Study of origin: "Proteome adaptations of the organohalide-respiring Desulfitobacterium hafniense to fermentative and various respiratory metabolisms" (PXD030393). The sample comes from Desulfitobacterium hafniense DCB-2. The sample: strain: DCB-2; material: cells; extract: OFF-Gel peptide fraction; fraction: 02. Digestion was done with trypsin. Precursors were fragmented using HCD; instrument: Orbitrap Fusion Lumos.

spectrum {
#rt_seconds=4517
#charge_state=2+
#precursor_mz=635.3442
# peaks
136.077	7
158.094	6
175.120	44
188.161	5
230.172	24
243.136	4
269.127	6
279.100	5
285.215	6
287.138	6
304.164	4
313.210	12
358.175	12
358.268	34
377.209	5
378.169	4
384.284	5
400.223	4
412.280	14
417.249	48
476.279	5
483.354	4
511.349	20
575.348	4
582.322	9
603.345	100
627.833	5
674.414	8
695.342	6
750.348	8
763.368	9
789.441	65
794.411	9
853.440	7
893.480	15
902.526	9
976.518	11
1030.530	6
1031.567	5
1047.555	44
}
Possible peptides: {"[TMT6plex]-M[Oxidation]VVYDLER": 0.99}
Modified residues: a TMT 6/10/11-plex tag on the N-terminus and oxidation on M1
Share of listed intensity explained: 69%
Protein match: Transcriptional regulator, Crp/Fnr family (Dhaf_0714, B8FVZ2)
Protein's organism: Desulfitobacterium hafniense
Neutral mass: 1268.674 Da
Order not shown by the fragments: Y4-D5
Annotated peaks:
imm(Y)	136.077
y1-NH3	158.094
y1	175.120
cleaved tag	230.172
y2-NH3	287.138
y2	304.164
b1	377.209
int. VYD	378.169
y3-NH3	400.223
b2-CH4SO	412.280
y3	417.249
b2	476.279
b3-CH4SO	511.349
b3	575.348
parent-CH4SO++	603.345
b4-CH4SO	674.414
y5	695.342
b5-CH4SO	789.441
y6	794.411
b5	853.440
y7	893.480
b6-CH4SO	902.526
b7-CH4SO	1031.567